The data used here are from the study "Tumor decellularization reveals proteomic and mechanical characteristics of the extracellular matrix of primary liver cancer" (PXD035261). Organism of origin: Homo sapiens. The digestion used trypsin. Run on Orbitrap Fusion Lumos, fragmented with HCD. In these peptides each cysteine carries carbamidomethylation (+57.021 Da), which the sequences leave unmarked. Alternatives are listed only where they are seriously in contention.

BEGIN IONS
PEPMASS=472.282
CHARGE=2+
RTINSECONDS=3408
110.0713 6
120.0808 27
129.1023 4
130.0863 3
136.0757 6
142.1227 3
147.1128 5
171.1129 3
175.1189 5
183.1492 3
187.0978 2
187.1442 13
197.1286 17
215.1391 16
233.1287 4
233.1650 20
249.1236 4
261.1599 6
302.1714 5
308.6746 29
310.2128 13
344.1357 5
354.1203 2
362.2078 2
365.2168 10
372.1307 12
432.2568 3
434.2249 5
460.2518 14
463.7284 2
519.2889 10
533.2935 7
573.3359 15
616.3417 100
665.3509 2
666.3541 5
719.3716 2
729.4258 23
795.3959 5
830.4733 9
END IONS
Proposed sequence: LTLPSSGLR, 0.99
Mods: none
Theoretical neutral mass: 942.5498 Da
Explained intensity: 58%
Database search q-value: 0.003
Protein: Inhibin beta E chain (INHBE, P58166)
Residues the ladder does not order: S6-L8
Peak labels:
175.1189,y1
432.2568,y4
519.2889,y5
616.3417,y6
308.6746,y6++
729.4258,y7
365.2168,y7++
830.4733,y8
215.1391,b2
197.1286,b2-H2O
310.2128,b3-H2O
187.1442,a2
171.1129,GL internal